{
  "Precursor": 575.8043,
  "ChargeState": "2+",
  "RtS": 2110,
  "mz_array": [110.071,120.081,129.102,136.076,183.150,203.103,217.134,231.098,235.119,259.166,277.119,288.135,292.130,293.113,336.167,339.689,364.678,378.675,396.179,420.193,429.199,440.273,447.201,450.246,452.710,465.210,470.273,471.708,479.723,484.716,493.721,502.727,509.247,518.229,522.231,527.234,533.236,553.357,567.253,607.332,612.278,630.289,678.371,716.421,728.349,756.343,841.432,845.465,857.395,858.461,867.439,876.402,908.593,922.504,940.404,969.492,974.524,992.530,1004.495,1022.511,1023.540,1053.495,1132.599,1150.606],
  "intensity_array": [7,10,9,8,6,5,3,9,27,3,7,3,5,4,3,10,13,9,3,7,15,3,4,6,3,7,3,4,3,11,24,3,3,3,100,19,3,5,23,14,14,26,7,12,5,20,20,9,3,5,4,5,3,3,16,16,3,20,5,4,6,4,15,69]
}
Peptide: GTFEYIRHK
Probability correct: 90%
Could also be: none found
Molecular formula: C53H79N15O14; Precursor mass error: +0.8 ppm; Bonds covered: 7 of 8; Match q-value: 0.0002; From protein: Beta-1,4-mannosyl-glycoprotein 4-beta-N-acetylglucosaminyltransferase (MGAT3, Q09327); Protein positions: 260-268; Organism: Homo sapiens; Neutral mass: 1149.594 Da; Order not fixed by the main ion series: G1-T2
Fragment assignments:
ion	m/z
immonium H	110.071
immonium F	120.081
y1-H2O	129.102
immonium Y	136.076
b3-H2O	288.135
y3	440.273
y4	553.357
y5	716.421
y6	845.465
b7	867.439
y7-H2O	974.524
y7	992.530
b8	1004.495
prec	1150.606

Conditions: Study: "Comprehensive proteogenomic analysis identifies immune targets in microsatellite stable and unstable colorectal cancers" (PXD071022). Sample organism: Homo sapiens. The experiment did not involve protease digestion of the sample. Which instrument? Orbitrap Ascend.